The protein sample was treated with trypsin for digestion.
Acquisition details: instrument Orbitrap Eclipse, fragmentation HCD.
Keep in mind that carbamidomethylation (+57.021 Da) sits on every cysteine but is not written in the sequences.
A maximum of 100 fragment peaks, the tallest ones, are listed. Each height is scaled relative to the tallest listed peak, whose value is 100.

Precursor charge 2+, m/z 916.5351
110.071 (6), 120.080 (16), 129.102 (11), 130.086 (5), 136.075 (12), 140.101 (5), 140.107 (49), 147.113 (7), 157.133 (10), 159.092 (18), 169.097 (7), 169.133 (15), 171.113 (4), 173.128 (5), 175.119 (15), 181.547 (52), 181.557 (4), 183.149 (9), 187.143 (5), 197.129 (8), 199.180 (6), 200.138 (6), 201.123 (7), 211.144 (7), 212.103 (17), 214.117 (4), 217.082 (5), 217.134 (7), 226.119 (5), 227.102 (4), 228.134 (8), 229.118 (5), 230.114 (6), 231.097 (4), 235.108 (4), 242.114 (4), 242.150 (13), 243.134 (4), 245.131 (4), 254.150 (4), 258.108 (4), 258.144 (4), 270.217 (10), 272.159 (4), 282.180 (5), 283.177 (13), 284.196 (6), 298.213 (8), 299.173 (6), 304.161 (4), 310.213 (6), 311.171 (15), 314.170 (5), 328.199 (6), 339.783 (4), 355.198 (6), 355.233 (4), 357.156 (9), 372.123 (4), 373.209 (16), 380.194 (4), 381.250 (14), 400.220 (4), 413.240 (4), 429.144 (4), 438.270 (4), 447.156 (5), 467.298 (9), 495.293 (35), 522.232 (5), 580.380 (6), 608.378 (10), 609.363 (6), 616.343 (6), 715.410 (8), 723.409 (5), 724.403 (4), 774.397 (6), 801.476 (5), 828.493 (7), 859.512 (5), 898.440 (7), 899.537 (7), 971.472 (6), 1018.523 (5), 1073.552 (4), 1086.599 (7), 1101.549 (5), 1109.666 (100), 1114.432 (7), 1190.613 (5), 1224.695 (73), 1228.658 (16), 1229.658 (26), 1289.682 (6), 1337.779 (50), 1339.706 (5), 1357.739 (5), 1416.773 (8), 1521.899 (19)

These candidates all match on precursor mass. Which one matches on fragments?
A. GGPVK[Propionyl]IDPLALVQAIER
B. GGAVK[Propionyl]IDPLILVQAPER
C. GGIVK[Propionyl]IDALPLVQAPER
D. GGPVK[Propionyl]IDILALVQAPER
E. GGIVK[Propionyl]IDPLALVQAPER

Option A.

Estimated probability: 90%
Labelled peaks: 175.12 y1 | 212.10 b3 | 254.15 internal GPV | 282.18 internal PLA | 283.18 a4 | 284.20 internal ALV | 298.21 internal LAL | 299.17 internal VQA | 304.16 y2 | 311.17 b4 | 314.17 internal AIE | 381.25 internal PVK[Propionyl] | 400.22 y3-NH3 | 413.24 internal K[Propionyl]ID | 438.27 internal GPVK[Propionyl] | 467.30 a5 | 495.29 b5 | 580.38 a6 | 608.38 b6 | 609.36 internal PVK[Propionyl]ID | 616.34 y5 | 715.41 y6 | 723.41 b7 | 828.49 y7 | 859.51 y15++ | 899.54 y8 | 1109.67 y10 | 1224.70 y11 | 1337.78 y12 | 1521.90 y13